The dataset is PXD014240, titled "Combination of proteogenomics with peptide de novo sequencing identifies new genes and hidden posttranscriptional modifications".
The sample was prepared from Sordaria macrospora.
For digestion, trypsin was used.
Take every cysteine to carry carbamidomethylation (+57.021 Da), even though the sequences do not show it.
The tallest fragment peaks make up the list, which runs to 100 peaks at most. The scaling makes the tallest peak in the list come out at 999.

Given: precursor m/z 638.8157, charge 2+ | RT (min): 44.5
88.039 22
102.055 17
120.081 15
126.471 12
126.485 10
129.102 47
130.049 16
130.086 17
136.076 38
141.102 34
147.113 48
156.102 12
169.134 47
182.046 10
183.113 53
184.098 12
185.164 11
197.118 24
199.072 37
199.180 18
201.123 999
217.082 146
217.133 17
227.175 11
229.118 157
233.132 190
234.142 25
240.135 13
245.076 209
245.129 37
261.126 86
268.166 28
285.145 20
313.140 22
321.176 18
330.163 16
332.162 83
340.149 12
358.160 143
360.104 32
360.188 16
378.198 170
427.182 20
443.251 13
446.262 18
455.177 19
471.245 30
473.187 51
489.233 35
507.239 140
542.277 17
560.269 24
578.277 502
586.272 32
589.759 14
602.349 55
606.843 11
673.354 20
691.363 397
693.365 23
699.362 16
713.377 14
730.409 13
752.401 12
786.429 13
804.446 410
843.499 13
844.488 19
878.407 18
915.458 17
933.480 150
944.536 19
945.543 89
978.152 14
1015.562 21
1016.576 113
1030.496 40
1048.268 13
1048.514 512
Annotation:
m/z 147.113: y1
m/z 234.142: y2
m/z 321.176: y3
m/z 378.198: y4
m/z 507.239: y5
m/z 578.277: y6
m/z 691.363: y7
m/z 804.446: y8
m/z 933.480: y9
m/z 1048.514: y10
m/z 229.118: b2
m/z 473.187: b4
m/z 586.272: b5
m/z 699.362: b6
m/z 129.102: y1-H2O
m/z 130.086: y1-NH3
m/z 360.188: y4-H2O
m/z 489.233: y5-H2O
m/z 560.269: y6-H2O
m/z 673.354: y7-H2O
m/z 786.429: y8-H2O
m/z 1030.496: y10-H2O
m/z 455.177: b4-H2O
m/z 88.039: a1
m/z 201.123: a2
m/z 199.180: int LI-CO
m/z 217.082: int N[Deamidated]E-CO
m/z 227.175: int LI
m/z 245.076: int N[Deamidated]E
m/z 340.149: int LN[Deamidated]E-H2O
m/z 358.160: int LN[Deamidated]E
m/z 471.245: int LN[Deamidated]EL
m/z 102.055: Imm-E
Top hit: DLN[Deamidated]ELIAEGSSK (prob. 0.99)
Mods: deamidation on N3
Formula: C53H89N13O23
Theoretical neutral mass: 1275.6194 Da
Explained intensity: 76%
Bonds covered: 10 of 11
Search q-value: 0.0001
Precursor neutral mass: 1275.617 Da
Residues the ladder does not order: D1-L2